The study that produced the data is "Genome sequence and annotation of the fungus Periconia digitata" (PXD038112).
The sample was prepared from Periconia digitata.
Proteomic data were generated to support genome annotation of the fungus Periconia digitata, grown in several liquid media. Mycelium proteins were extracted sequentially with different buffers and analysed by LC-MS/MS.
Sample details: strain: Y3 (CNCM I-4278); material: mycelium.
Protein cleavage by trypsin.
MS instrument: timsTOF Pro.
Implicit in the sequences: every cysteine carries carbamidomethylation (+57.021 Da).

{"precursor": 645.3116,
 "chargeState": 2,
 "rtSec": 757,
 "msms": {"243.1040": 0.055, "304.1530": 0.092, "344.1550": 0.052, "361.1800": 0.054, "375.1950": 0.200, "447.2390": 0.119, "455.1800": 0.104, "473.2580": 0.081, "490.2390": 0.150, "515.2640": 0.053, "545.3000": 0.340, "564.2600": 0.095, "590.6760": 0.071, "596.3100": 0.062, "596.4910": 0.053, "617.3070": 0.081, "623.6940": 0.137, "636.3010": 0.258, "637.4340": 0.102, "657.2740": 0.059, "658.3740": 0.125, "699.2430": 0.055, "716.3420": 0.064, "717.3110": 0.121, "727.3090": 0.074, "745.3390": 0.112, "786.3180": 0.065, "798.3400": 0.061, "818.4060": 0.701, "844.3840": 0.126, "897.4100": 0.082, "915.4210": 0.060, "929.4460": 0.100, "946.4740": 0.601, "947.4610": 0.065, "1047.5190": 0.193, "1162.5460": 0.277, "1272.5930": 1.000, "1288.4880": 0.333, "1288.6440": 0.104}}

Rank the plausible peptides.
* GANTQCIVAAER, probability 0.99

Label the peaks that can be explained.
243.10: b3
304.15: y2
344.16: b4
375.20: y3
455.18: b5-NH3
515.26: y9-H2O(2+)
545.30: y5
636.30: precursor-H2O(2+)
658.37: y6
727.31: b7-H2O
745.34: b7
818.41: y7
844.38: b8
897.41: b9-H2O
915.42: b9
929.45: y8-NH3
946.47: y8
1047.52: y9

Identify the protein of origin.
anthranilate synthase (PDIGIT_LOCUS1301, A0A9W4U308), residues 496 to 507.

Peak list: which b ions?
b3, b4, b7, b8 and b9.

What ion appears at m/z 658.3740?
The m/z 658.3740 peak is y6, meaning the last 6 residues (IVAAER), charge 1+.

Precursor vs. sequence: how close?
-8.3 ppm, based on a calculated m/z of 645.3170.